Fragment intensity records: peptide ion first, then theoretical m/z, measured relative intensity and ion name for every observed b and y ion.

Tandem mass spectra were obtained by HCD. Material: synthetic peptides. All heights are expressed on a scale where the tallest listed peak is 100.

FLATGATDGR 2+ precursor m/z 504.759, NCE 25
175.119 1% y1
232.140 11% y2
261.160 63% b2
288.640 1% y6^2+
332.197 16% b3
339.164 3% y7^2+
347.167 2% y3
374.683 4% y8^2+
431.225 2% y9^2+
433.245 6% b4
448.215 8% y4
490.266 1% b5
519.252 7% y5
561.303 1% b6
576.274 35% y6
662.351 1% b7
677.321 42% y7
748.358 100% y8
777.378 1% b8
861.442 5% y9

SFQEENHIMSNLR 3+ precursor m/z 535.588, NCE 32
175.119 15% y1
235.108 35% b2
288.203 6% y2
310.663 1% y5^2+
363.166 3% b3
367.205 4% y6^2+
402.246 8% y3
435.734 24% y7^2+
436.680 1% b7^2+
489.278 39% y4
492.756 19% y8^2+
557.277 21% y9^2+
620.318 100% y5
621.798 60% y10^2+
685.828 44% y11^2+
733.403 46% y6
735.294 2% b6
759.362 4% y12^2+
870.461 13% y7
872.353 1% b7
984.504 7% y8
1113.547 7% y9
1242.590 1% y10

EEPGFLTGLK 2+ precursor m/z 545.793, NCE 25
147.113 1% y1
259.092 9% b2
260.197 1% y2
317.218 1% y3
339.713 1% y6^2+
356.145 1% b3
368.224 1% y7^2+
416.750 100% y8^2+
418.266 3% y4
481.271 1% y9^2+
531.350 6% y5
560.235 1% b5
673.319 1% b6
678.419 2% y6
735.440 3% y7
774.367 1% b7
831.388 1% b8
832.493 23% y8
944.472 1% b9
961.535 1% y9

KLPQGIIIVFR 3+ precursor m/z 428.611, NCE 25
175.119 7% y1
211.132 4% y3^2+
234.152 3% b4^2+
242.186 3% b2
262.663 6% b5^2+
267.674 9% y4^2+
319.205 6% b6^2+
322.187 23% y2
324.216 8% y5^2+
339.239 1% b3
375.747 4% b7^2+
421.256 77% y3
432.289 1% b8^2+
467.298 4% b4
521.824 4% y9^2+
524.319 43% b5
534.340 100% y4
555.358 1% b10^2+
637.403 54% b6
647.424 75% y5
750.487 31% b7
760.508 1% y6
817.529 4% y7
863.571 5% b8

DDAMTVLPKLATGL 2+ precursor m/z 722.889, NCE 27
132.102 8% y1
189.123 11% y2
231.061 10% b2
290.171 8% y3
302.098 61% b3
433.139 12% b4
474.292 4% y5
534.186 17% b5
572.344 2% y11^2+
578.308 16% b11^2+
602.387 3% y6
633.255 14% b6
657.342 17% b13^2+
665.376 13% y13^2+
699.440 100% y7
746.339 6% b7
812.524 65% y8
911.592 30% y9
1012.640 37% y10
1084.571 5% b10
1143.681 7% y11
1155.608 8% b11

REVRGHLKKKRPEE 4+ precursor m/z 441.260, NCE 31
148.060 12% y1
271.164 5% b4^2+
286.151 44% b2
326.198 53% b8^3+
329.680 6% y5^2+
368.204 36% b6^2+
368.896 52% b9^3+
374.156 7% y3
385.219 10% b3
393.727 42% y6^2+
407.907 3% y10^3+
411.595 13% b10^3+
424.746 35% b7^2+
457.775 13% y7^2+
463.629 14% b11^3+
488.794 100% b8^2+
492.963 97% y12^3+
514.317 6% y8^2+
530.257 15% y4
538.994 37% b13^3+
552.841 13% b9^2+
611.357 7% y10^2+
658.352 69% y5
786.447 60% y6

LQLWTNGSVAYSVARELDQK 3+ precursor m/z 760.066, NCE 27
147.113 4% y1
242.150 79% b2
275.171 17% y2
355.234 24% b3
390.198 2% y3
523.285 2% y9^2+
541.313 5% b4
640.336 3% y11^2+
733.386 3% y13^2+
761.897 11% y14^2+
818.918 19% y15^2+
859.463 2% y7
869.442 61% y16^2+
962.482 75% y17^2+
1002.513 3% b18^2+
1019.024 100% y18^2+
1045.564 3% y9
1083.053 2% y19^2+
1208.627 2% y10
1279.664 3% y11

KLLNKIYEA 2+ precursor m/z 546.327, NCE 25
219.098 18% y2
242.186 22% b2
355.270 16% b3
382.161 27% y3
425.737 3% y7^2+
437.281 12% b7^2+
469.313 19% b4
501.803 100% b8^2+
597.408 13% b5
623.340 12% y5
710.492 36% b6
737.383 26% y6
850.467 85% y7
873.556 49% b7
963.551 74% y8

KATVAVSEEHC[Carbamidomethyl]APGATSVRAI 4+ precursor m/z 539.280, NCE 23
132.102 3% y1
200.139 2% b2
203.139 1% y2
229.658 2% y4^2+
273.174 13% y5^2+
285.684 1% b6^2+
301.187 1% b3
323.698 47% y6^2+
329.200 1% b7^2+
359.240 14% y3
400.255 2% b4
404.861 1% b11^3+
428.540 2% b12^3+
436.253 12% y9^2+
458.309 43% y4
460.891 3% b13^3+
471.293 7% b5
479.898 6% b14^3+
503.577 5% b15^3+
526.772 5% b10^2+
537.259 21% b16^3+
545.341 100% y5
570.361 5% b6
606.788 10% b11^2+
642.306 61% b12^2+
646.388 37% y6
651.327 3% b19^3+
675.006 4% b20^3+
684.838 1% y13^2+
690.832 2% b13^2+
717.425 3% y7
719.343 80% b14^2+
749.359 1% y14^2+
754.862 89% b15^2+
774.447 6% y8
792.875 3% y15^2+
805.386 9% b16^2+
871.500 1% y9

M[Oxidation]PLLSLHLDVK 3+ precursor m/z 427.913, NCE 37
147.113 89% y1
245.095 9% b2
246.181 100% y2
306.179 13% y5^2+
358.180 7% b3
361.208 13% y3
362.721 3% y6^2+
406.237 4% y7^2+
462.779 3% y8^2+
471.264 4% b4
474.292 21% y4
611.351 20% y5
671.380 5% b6
724.435 7% y6
811.467 14% y7
924.551 4% y8
1037.635 3% y9

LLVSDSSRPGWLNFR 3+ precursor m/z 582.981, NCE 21
175.119 1% y1
227.175 31% b2
326.244 5% b3
413.276 1% b4
478.264 3% b9^2+
523.288 1% y8^2+
566.804 2% y9^2+
610.320 9% y10^2+
667.834 9% y11^2+
711.350 50% y12^2+
713.378 1% b13^2+
760.884 100% y13^2+
817.426 12% y14^2+
889.468 3% y7